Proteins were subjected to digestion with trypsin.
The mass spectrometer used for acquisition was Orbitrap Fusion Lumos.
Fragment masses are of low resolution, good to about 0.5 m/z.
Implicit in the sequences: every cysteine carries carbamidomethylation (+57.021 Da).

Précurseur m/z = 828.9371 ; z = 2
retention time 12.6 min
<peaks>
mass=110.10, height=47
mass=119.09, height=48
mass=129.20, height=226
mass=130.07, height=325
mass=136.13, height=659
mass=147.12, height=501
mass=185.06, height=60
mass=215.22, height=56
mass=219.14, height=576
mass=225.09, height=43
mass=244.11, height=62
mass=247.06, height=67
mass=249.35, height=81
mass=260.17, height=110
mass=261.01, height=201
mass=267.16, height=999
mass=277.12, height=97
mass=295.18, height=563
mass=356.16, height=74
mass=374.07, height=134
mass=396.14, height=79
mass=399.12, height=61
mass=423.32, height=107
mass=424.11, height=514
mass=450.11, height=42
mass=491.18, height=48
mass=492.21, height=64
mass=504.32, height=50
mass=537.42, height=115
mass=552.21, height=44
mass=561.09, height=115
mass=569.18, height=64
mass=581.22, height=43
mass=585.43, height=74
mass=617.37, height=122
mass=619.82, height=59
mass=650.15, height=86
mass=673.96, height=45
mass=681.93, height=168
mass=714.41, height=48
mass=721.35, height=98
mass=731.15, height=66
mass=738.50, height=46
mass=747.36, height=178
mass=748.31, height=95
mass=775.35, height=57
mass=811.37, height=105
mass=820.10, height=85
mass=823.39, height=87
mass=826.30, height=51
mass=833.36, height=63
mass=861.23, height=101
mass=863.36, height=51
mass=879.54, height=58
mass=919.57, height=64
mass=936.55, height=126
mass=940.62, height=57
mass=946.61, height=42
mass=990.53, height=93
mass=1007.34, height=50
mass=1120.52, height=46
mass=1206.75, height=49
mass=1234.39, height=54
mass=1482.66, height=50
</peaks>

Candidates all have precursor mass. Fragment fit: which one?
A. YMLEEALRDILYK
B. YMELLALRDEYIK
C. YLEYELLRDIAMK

YMELLALRDEYIK, labeled B.

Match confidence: very high, 99%
Matched peaks: 147.12: y1+, 260.17: y2+, 423.32: y3+, 552.21: y4+, 823.39: y6+, 936.55: y7+, 504.32: y8++, 1120.52: y9+, 561.09: y9++, 617.37: y10++, 681.93: y11++, 747.36: y12++, 295.18: b2+, 424.11: b3+, 537.42: b4+, 721.35: b6+, 990.53: b8+, 129.20: y1-H2O+, 130.07: y1-NH3+, 919.57: y7-NH3+, 738.50: y12-H2O++, 277.12: b2-H2O+, 267.16: a2+, 396.14: a3+, 650.15: b5+ or y5-NH3+, 820.10: precursor-H2O++